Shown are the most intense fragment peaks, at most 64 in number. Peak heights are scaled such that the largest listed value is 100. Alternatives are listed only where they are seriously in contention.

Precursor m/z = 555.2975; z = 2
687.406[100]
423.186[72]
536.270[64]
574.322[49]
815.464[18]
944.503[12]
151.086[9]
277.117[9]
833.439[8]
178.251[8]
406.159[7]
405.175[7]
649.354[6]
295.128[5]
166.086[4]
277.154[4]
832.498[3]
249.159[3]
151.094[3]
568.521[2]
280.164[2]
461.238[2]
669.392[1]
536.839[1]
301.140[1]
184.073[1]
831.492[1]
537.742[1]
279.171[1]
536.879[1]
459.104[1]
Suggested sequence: LYPSIIQEF
Estimated confidence: 99%
Competing matches: -
Modified residues: none | Theoretical neutral mass: 1108.5805 Da | Bonds covered: 6 of 8 | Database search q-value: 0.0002 | Protein: DNA polymerase alpha catalytic subunit (POLA1, P09884) | Taxon: Homo sapiens | Measured neutral mass: 1108.580 Da
Fragment matches:
166.086 → y1 +F
295.128 → y2 +E
423.186 → y3 +Q
536.270 → y4 +I
649.354 → y5 +I
833.439 → y7 +PS
277.154 → b2 +LY
461.238 → b4 +PS
574.322 → b5 +I
687.406 → b6 +I
815.464 → b7 +Q
944.503 → b8 +E
277.117 → y2-H2O
405.175 → y3-H2O
406.159 → y3-NH3
669.392 → b6-H2O
249.159 → a2

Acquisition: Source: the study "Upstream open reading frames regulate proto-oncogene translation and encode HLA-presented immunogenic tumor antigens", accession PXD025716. organism=Homo sapiens. Sample conditions: material: CD34-enriched hematopoietic progenitor cells from mobilized blood; clinical group: benign (no hematological malignancy); extract: HLA class I peptides (W6/32 immunoaffinity); method: nano-LC-MS/MS, Orbitrap Fusion Lumos, CID, positive. The peptides were measured without protease digestion. Ions fragmented via CID.